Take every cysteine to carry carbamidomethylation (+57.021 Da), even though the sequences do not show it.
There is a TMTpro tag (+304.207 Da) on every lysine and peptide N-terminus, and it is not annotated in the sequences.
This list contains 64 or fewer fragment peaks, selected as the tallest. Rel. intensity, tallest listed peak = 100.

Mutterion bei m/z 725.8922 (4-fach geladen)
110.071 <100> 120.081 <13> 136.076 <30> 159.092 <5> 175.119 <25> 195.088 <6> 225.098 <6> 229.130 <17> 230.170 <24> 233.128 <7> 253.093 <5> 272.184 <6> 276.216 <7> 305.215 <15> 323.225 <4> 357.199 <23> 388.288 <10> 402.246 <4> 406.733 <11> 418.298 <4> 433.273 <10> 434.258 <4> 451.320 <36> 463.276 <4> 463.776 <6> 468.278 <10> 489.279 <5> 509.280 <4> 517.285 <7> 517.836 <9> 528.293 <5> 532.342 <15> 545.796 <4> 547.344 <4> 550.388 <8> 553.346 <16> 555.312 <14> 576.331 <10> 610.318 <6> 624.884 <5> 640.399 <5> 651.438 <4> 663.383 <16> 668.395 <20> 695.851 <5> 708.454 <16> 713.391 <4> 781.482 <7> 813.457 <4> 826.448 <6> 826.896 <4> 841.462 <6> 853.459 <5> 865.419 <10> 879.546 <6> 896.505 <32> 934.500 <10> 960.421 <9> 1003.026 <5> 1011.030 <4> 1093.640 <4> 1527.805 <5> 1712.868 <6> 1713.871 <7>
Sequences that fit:
1. YSLLDHGEGNFDVDKLSGAVR	high, 99%
Modifications: only the fixed ones; Monoisotopic mass: 2899.5325 Da; Mass error: +2.5 ppm; Matched intensity: 51%; Backbone bonds with an ion: 14 of 20; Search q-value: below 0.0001; Stretches of unproven order: G9-N10, F11-D12, V13-D14, K15-L16, G18-V20
Identified fragments:
110.071: H immonium
120.081: F immonium
136.076: Y immonium
175.119: y(1)
195.088: int(HG)
225.098: int(DH-CO)
253.093: int(DH)
305.215: tag ion
402.246: y(4)
468.278: b(1)
489.279: y(5)
517.285: b(6)++
517.836: y(7)++
545.796: b(7)++
555.312: b(2)
610.318: b(8)++
624.884: y(9)++
640.399: a(3)
668.395: b(3)
695.851: b(10)++
781.482: b(4)
826.896: b(12)++
841.462: y(13)++
896.505: b(5)
934.500: y(15)++
1003.026: y(16)++

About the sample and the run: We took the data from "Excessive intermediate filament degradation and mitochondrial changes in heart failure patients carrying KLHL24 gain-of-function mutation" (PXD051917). The sample comes from Homo sapiens. Protein cleavage by trypsin. Instrument and fragmentation method: Orbitrap Exploris 480, HCD.